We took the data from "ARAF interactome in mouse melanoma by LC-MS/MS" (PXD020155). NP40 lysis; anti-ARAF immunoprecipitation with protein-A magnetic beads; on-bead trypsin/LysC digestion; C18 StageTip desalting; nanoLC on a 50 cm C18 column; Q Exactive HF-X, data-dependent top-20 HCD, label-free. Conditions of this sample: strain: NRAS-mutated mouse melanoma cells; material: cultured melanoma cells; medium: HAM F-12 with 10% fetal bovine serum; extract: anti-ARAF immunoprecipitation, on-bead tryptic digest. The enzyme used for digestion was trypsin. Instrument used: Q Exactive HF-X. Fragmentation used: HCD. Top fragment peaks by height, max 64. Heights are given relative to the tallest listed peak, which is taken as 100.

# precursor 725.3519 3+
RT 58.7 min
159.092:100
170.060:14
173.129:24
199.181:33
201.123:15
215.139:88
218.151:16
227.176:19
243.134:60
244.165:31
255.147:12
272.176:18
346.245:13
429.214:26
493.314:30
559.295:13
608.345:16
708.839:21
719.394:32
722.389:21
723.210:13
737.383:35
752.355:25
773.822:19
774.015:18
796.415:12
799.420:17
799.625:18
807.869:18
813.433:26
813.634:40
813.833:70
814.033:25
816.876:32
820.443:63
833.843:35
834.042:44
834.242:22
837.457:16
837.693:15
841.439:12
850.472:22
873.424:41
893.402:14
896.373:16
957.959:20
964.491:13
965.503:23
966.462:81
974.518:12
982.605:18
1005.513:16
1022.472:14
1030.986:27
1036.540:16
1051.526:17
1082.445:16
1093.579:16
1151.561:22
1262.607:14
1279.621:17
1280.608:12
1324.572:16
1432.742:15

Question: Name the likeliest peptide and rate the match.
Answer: IEWLESHQDADIEDFKAK (confidence 99%)

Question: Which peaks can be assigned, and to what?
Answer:
m/z 218.151: y2
m/z 346.245: y3
m/z 493.314: y4
m/z 608.345: y5
m/z 737.383: y6
m/z 850.472: y7
m/z 965.503: y8
m/z 1036.540: y9
m/z 1151.561: y10
m/z 1279.621: y11
m/z 708.839: y12²⁺
m/z 752.355: y13²⁺
m/z 816.876: y14²⁺
m/z 873.424: y15²⁺
m/z 966.462: y16²⁺
m/z 1030.986: y17²⁺
m/z 243.134: b2
m/z 429.214: b3
m/z 1324.572: b11
m/z 201.123: y2-NH3
m/z 1262.607: y11-NH3
m/z 807.869: y14-H2O²⁺
m/z 957.959: y16-NH3²⁺
m/z 1022.472: y17-NH3²⁺
m/z 215.139: a2
m/z 159.092: W immonium

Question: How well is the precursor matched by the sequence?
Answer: The mass error is +0.5 ppm, as the calculated m/z is 725.3515.